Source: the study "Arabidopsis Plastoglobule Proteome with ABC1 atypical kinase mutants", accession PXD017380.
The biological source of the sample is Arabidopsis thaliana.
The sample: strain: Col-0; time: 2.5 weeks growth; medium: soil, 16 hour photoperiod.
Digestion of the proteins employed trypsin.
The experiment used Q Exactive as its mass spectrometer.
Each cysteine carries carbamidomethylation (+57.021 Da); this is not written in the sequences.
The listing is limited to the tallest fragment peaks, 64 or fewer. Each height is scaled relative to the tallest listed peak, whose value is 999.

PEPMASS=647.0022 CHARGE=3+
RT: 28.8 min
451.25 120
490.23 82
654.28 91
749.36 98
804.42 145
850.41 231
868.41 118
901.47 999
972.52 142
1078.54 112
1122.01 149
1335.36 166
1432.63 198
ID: GVHTGDSITVAPAQTLTDR
P(correct): 0.90
PTMs: none
Elemental formula: C81H135N25O30
Calculated mass: 1937.9807 Da
Residues whose order the peaks leave open: G1-S7, I8-T9, A13-R19
Peak assignments:
* 804.42 = y7
* 901.47 = y8
* 451.25 = y8^2+
* 972.52 = y9
* 654.28 = b7
* 868.41 = b9
* 749.36 = b8-H2O
* 850.41 = b9-H2O